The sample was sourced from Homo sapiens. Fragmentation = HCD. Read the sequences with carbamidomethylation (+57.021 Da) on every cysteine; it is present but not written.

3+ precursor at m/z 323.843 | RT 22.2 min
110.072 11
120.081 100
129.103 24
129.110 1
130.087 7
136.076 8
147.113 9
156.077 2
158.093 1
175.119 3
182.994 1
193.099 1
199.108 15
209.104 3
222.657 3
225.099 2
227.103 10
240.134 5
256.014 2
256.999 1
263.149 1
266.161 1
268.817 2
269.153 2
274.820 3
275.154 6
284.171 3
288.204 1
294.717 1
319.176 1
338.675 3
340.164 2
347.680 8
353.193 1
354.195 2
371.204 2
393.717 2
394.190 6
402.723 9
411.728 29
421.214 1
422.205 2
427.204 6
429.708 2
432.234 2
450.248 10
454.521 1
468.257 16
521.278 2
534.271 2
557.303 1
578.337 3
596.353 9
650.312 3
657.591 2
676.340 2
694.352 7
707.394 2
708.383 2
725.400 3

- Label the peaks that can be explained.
  y1 147.113, y2 284.171, y3 371.204, y4 468.257, y5 596.353, y6 725.400, y7 2+ 411.728, y7 3+ 274.820, y1-H2O 129.103, y1-NH3 130.087, y2-H2O 266.161, y3-H2O 353.193, y4-H2O 450.248, y5-H2O 578.337, y6-H2O 707.394, y6-H2O 2+ 354.195, y7-H2O 2+ 402.723, PE-CO internal 199.108, SH internal 225.099, PE internal 227.103, PEKPSH internal 676.340, imm. H 110.072, imm. F 120.081

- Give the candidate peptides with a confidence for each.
  FPEKPSHK, secure